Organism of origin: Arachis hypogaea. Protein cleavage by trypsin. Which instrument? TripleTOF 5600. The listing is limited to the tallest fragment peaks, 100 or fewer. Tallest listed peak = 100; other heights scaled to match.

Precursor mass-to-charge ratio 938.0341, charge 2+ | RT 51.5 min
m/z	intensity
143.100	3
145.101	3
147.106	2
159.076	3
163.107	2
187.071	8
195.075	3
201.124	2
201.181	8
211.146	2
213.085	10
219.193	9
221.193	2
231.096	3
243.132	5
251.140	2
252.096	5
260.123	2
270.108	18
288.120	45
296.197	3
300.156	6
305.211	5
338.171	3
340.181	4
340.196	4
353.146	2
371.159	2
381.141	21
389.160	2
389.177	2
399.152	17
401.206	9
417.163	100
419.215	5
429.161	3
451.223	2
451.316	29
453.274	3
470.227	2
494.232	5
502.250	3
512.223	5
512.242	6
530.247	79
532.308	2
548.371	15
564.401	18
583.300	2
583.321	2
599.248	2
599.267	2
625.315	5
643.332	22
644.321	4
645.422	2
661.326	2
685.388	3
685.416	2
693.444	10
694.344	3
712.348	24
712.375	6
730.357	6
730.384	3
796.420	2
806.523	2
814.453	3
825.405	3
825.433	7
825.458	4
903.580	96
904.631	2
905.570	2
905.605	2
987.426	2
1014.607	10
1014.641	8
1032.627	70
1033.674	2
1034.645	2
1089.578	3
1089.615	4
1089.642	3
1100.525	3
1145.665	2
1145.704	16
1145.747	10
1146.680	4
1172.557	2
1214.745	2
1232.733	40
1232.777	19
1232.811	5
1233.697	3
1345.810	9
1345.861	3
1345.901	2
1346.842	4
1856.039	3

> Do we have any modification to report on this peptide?
Yes, it is modified: acetylation on the N-terminus and an iTRAQ 8-plex tag on K14.

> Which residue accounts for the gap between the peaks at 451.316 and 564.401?
That is a gap of 113.085, so it matches leucine or isoleucine (L/I) (residue mass 113.084).

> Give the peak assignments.
* 451.32 = y(1) +K(itraq8)
* 564.40 = y(2) +L
* 693.44 = y(3) +E
* 806.52 = y(4) +L
* 903.58 = y(5) +P
* 1032.63 = y(6) +E
* 1145.70 = y(7) +I
* 1232.73 = y(8) +S
* 1345.81 = y(9) +L
* 231.10 = b(2) +(ac)-ST
* 288.12 = b(3) +G
* 417.16 = b(4) +E
* 530.25 = b(5) +L
* 643.33 = b(6) +L
* 730.36 = b(7) +S
* 1014.61 = y(6)-H2O
* 1214.75 = y(8)-H2O
* 213.09 = b(2)-H2O
* 270.11 = b(3)-H2O
* 399.15 = b(4)-H2O
* 512.24 = b(5)-H2O
* 625.32 = b(6)-H2O
* 712.35 = b(7)-H2O
* 825.43 = b(8)-H2O
* 260.12 = a(3)
* 502.25 = a(5)
* 159.08 = internal TG
* 187.07 = internal GE
* 201.12 = internal LS
* 211.15 = internal PL
* 243.13 = internal EL
* 300.16 = internal GEL
* 305.21 = cleaved tag

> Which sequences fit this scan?
(ac)-STGELLSIEPLELK(itraq8)
Reliability: 99%

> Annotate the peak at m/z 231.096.
The annotation at m/z 231.096 is b(2), which stands for the first 2 residues (ST), charge 1+.

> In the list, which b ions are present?
b2, b3, b4, b5, b6 and b7.

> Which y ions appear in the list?
y1, y2, y3, y4, y5, y6, y7, y8 and y9.

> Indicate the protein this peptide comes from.
MSP domain-containing protein (Ahy_A05g024560, A0A444Z8T6), residues 2 to 15.